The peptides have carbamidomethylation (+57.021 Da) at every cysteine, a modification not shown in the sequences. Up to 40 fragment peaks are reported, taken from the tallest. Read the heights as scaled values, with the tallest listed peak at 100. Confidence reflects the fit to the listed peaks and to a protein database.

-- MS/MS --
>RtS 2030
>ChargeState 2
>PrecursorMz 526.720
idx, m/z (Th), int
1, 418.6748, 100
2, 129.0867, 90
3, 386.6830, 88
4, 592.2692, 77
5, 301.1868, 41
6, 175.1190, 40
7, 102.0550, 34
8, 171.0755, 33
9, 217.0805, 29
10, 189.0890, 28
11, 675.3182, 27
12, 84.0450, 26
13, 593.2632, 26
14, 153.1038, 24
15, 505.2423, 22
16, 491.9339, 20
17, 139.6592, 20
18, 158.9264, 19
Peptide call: TDPM[+15.9949]SNSER
Confidence: 99%
Lower-ranked matches: -
Modified residues: oxidation on M4
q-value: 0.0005
Protein: RNA-binding protein KhpB (kphB, A0A0H2ZPS7)
Species: Streptococcus pneumoniae
Measured neutral mass: 1051.425 Da
Stretches of unproven order: T1-D2, P3-M4, N6-E8
Peaks accounted for: 84.0450 is Imm-E-18, 102.0550 is Imm-E, 175.1190 is y(1), 189.0890 is a(2), 217.0805 is b(2), 386.6830 is y(7)-64(2+), 418.6748 is y(7)(2+), 505.2423 is y(4), 592.2692 is y(5)

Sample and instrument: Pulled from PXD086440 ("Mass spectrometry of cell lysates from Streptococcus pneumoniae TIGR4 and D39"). Species listed for the study: Streptococcus pneumoniae TIGR4 and Streptococcus pneumoniae D39. The protease here was trypsin. These spectra were measured on Q Exactive HF.